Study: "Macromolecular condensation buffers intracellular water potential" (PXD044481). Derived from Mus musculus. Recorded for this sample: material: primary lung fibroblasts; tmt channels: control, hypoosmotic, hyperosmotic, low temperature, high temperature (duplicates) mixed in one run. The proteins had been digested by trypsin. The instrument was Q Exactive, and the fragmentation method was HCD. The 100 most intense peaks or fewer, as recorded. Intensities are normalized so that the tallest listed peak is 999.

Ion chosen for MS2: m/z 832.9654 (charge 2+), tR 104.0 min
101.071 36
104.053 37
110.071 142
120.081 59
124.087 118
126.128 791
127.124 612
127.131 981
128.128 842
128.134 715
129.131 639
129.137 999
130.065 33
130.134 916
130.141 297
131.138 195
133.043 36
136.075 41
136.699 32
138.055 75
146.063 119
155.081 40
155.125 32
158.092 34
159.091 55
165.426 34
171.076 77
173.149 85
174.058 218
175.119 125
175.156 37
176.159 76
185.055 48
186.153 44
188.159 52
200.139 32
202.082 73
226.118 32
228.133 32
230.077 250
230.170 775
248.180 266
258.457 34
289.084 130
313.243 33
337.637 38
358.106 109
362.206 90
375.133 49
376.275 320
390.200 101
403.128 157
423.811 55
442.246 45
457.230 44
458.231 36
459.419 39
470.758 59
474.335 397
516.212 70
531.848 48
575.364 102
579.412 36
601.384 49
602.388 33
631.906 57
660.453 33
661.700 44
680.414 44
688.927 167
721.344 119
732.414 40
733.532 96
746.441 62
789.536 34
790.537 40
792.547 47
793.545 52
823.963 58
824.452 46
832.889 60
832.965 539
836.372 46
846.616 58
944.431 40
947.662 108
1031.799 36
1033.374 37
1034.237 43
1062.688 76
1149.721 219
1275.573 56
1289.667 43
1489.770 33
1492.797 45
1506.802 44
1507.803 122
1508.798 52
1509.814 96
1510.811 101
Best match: [Acetyl]-MDNLSDTLK[TMT6plex]K[TMT6plex] [0.99]
Molecular formula: C66[13C]8H127N15[15N]2O23S | Calculated monoisotopic mass: 1663.9221 Da | Precursor mass error: -3.5 ppm | Explained intensity: 71% | Backbone bonds with an ion: 9 of 9 | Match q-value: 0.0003 | Measured neutral mass: 1663.916 Da | Order taken from the database: none
Assignments:
* 129.14 = reporter
* 127.13 = reporter
* 130.13 = reporter
* 128.13 = reporter
* 126.13 = reporter
* 230.17 = tag ion
* 128.13 = reporter
* 129.13 = reporter
* 127.12 = reporter
* 832.97 = prec 2+
* 376.28 = y1
* 130.14 = reporter
* 1149.72 = y6
* 174.06 = b1
* 131.14 = reporter
* 688.93 = y8 2+
* 403.13 = b3
* 289.08 = b2
* 146.06 = a1
* 947.66 = y4
* 575.36 = y6 2+
* 733.53 = y2
* 1062.69 = y5
* 516.21 = b4
* 746.44 = y9 2+
* 846.62 = y3
* 823.96 = prec-H2O 2+
* 631.91 = y7 2+
* 375.13 = a3
* 531.85 = y5 2+
* 824.45 = prec-NH3 2+
* 680.41 = y8-NH3 2+
* 1289.67 = b9
* 104.05 = immonium M